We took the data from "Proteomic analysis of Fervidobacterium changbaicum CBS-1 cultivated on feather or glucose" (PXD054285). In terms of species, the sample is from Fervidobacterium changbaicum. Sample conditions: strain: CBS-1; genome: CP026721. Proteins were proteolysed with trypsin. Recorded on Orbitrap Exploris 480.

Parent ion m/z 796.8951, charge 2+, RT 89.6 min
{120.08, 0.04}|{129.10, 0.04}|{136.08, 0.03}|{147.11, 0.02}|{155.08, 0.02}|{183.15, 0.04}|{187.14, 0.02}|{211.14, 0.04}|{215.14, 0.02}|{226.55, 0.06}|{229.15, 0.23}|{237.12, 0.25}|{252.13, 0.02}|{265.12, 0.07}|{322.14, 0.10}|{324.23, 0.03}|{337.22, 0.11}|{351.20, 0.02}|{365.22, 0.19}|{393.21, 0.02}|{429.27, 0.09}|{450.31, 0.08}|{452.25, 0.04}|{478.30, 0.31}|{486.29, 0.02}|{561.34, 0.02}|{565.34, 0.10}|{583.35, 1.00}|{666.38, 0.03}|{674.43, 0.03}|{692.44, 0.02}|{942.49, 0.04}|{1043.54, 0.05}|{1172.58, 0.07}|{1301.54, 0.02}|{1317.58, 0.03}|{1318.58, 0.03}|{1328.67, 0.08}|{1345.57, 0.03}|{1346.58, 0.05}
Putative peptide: TYGVETFETLTGFK
Confidence in the match: 99%
Theoretical neutral mass: 1591.7770 Da
Intensity explained: 28%
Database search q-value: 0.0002
Source protein: Phospho-sugar mutase (CBS1_03985, A0ABX5QRM6)
Residues: 366-379
Taxon: Fervidobacterium changbaicum
Observed mass: 1591.776 Da
Peak assignments:
  237.12 a2
  322.14 b3
  565.34 y5
  1328.67 y12
  1172.58 y10
  265.12 b2
  1043.54 y9
  942.49 y8
  120.08 imm. F
  129.10 y1-H2O
  452.25 y4
  136.08 imm. Y
  666.38 y6
  351.20 y3
  147.11 y1